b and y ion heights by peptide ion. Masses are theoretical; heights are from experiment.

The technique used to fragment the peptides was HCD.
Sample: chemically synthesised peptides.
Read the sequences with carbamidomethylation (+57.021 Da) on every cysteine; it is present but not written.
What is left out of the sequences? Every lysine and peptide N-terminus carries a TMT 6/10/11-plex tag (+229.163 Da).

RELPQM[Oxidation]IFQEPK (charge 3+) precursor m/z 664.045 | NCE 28
237.168 110 y2++
258.161 30 b2++
314.703 20 b3++
363.229 30 b4++
365.718 20 y4++
376.276 140 y1+
386.271 20 b1+
427.258 100 b5++
439.253 20 y5++
473.328 999 y2+
500.776 330 b6++
515.314 40 b2+
557.318 240 b7++
602.371 230 y3+
628.398 80 b3+
630.852 220 b8++
681.868 40 y9++
694.882 190 b9++
730.430 220 y4+
738.410 20 y10++
759.403 250 b10++
853.509 40 b5+
877.498 210 y5+
990.582 40 y6+
1000.545 10 b6+
1113.629 20 b7+
1260.697 20 b8+

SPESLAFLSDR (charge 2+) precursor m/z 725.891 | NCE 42
175.119 999 y1+
290.146 60 y2+
317.202 519 b1+
377.178 80 y3+
414.255 10 b2+
490.262 70 y4+
543.298 120 b3+
630.330 280 b4+
637.330 60 y5+
708.367 70 y6+
743.414 210 b5+
814.451 280 b6+
821.452 40 y7+
908.484 130 y8+
961.519 90 b7+
1037.526 30 y9+
1074.603 20 b8+
1134.579 160 y10+
1276.662 30 b10+

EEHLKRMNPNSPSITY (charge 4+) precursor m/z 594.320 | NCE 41
182.081 999 y1+
283.129 519 y2+
313.161 40 b3++
359.213 100 b1+
417.924 30 b6+++
488.255 140 b2+
499.618 200 b8+++
531.969 60 b9+++
548.332 50 b5++
569.984 480 b10+++
583.989 70 y13+++
598.994 400 b11+++
631.345 240 b12+++
660.356 480 b13+++
691.903 30 b7++
698.051 20 b14+++
738.398 30 b4+
748.924 150 b8++
797.450 60 b9++
854.472 180 b10++
875.480 30 y13++
897.988 150 b11++
946.514 40 b12++
990.030 100 b13++

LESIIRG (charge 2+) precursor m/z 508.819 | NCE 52
232.140 180 y2+
343.254 420 b1+
345.224 110 y3+
458.309 40 y4+
471.303 50 b6++
472.297 999 b2+
545.341 160 y5+
559.329 839 b3+
672.413 50 b4+
674.383 40 y6+

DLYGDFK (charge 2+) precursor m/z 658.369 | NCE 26
345.197 410 b1+
376.276 130 y1+
458.281 310 b2+
523.344 999 y2+
621.345 250 b3+
638.371 70 y3+
678.366 70 b4+
695.393 290 y4+
793.393 869 b5+
858.456 270 y5+
940.461 70 b6+
971.540 240 y6+

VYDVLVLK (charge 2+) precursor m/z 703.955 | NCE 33
329.239 699 b1+
376.276 490 y1+
489.360 549 y2+
492.302 190 b2+
588.428 370 y3+
607.329 999 b3+
701.512 390 y4+
706.397 400 b4+
800.581 539 y5+
819.481 380 b5+
915.608 150 y6+
918.550 370 b6+
1031.634 150 b7+
1078.671 400 y7+

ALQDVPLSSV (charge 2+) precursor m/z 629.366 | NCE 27
118.086 30 y1+
205.118 130 y2+
292.150 110 y3+
414.291 20 b2+
502.287 410 y5+
542.350 20 b3+
657.377 290 b4+
756.445 999 b5+
853.498 10 b6+
966.582 160 b7+
1053.614 60 b8+

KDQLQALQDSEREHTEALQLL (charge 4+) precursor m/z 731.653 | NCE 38
132.102 193 y1+
245.186 205 y2+
294.218 60 b1++
351.731 686 b2++
373.245 24 y3+
415.760 217 b3++
472.302 253 b4++
536.332 674 b5++
571.850 806 b6++
587.428 96 b1+
624.351 60 b12+++
628.392 373 b7++
667.365 277 b13+++
692.422 132 b8++
702.455 60 b2+
713.052 470 b14+++
741.385 108 y19+++
746.734 144 b15+++
749.935 253 b9++
789.748 999 b16+++
793.451 48 b10++
813.427 722 b17+++
851.122 84 b18+++
893.808 60 b19+++
924.515 36 y8+
1000.544 60 b13++
1069.074 48 b14++
1184.119 48 b16++

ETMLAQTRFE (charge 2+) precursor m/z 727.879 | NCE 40
148.060 180 y1+
295.129 390 y2+
359.213 689 b1+
451.230 110 y3+
460.260 569 b2+
552.278 140 y4+
580.818 310 b8++
591.301 949 b3+
654.353 70 b9++
680.336 70 y5+
704.385 999 b4+
751.373 230 y6+
775.422 779 b5+
864.457 160 y7+
903.481 260 b6+
995.498 130 y8+
1004.528 80 b7+
1096.546 260 y9+